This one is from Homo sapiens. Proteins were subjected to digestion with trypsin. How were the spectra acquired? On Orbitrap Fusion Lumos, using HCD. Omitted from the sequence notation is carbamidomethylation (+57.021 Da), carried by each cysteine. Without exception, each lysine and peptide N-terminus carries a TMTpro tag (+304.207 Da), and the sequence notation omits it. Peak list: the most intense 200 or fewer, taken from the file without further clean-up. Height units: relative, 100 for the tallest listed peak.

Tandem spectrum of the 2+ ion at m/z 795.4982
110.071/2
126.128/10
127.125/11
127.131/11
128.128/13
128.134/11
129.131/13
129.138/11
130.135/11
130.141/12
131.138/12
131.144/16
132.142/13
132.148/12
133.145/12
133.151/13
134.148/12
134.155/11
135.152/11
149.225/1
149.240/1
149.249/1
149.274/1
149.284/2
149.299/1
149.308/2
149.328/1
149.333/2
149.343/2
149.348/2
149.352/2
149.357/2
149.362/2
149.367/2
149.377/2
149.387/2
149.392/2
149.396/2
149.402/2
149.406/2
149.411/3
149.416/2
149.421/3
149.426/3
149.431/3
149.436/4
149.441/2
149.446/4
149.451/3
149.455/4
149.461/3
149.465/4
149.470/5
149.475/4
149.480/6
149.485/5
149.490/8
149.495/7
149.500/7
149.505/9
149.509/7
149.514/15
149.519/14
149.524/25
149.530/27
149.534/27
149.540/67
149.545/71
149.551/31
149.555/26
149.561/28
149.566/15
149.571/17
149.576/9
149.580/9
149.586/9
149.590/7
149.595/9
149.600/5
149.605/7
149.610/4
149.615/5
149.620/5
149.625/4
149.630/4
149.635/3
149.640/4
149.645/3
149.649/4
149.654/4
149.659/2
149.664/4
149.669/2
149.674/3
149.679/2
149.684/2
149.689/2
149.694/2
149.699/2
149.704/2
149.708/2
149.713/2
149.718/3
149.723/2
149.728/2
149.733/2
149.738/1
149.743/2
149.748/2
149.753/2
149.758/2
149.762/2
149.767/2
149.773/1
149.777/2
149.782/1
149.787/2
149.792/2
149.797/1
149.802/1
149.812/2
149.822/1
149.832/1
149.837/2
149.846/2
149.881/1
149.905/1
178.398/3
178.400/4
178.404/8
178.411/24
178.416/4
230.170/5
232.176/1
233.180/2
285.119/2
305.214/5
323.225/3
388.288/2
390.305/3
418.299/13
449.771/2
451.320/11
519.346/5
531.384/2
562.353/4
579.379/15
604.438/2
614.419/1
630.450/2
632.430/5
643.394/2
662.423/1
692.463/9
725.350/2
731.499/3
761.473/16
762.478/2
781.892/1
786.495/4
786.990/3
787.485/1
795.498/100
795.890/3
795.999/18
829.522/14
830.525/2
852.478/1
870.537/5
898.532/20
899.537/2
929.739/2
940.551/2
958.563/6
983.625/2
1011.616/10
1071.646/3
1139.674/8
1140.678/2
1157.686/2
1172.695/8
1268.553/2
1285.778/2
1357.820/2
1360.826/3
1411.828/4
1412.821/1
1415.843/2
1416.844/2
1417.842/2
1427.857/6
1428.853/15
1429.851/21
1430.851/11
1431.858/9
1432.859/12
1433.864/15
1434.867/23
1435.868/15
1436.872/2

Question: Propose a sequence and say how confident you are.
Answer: LTLEHIQK, 0.99

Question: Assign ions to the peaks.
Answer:
- 795.498: prec^2
- 898.532: b5
- 795.999: prec^2 13C
- 761.473: b4
- 131.144: reporter
- 579.379: y2
- 829.522: y4
- 128.128: reporter
- 418.299: b1
- 133.151: reporter
- 129.131: reporter
- 132.142: reporter
- 130.141: reporter
- 134.148: reporter
- 133.145: reporter
- 131.138: reporter
- 132.148: reporter
- 451.320: y1
- 135.152: reporter
- 127.125: reporter
- 130.135: reporter
- 128.134: reporter
- 129.138: reporter
- 127.131: reporter
- 134.155: reporter
- 1011.616: b6
- 126.128: reporter
- 692.463: y3
- 1172.695: y7
- 1139.674: b7
- 958.563: y5
- 519.346: b2
- 632.430: b3
- 305.214: tag ion
- 870.537: a5
- 786.495: prec-18^2
- 562.353: y2-17
- 1071.646: y6
- 390.305: a1
- 786.990: prec-18^2 13C
- 110.071: H immonium
- 830.525: y4 13C
- 762.478: b4 13C
- 604.438: a3
- 983.625: a6
- 1140.678: b7 13C
- 940.551: y5-18
- 449.771: b5^2
- 899.537: b5 13C
- 614.419: b3-18
- 787.485: prec-18^2 13C2

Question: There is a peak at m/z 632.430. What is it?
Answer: The identity of the m/z 632.430 peak is b3: the first 3 residues (LTL), charge 1+.

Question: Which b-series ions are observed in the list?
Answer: b1, b2, b3, b4, b5, b6 and b7.

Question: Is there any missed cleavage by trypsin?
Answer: It has none.

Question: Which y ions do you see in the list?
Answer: y1, y2, y3, y4, y5, y6 and y7.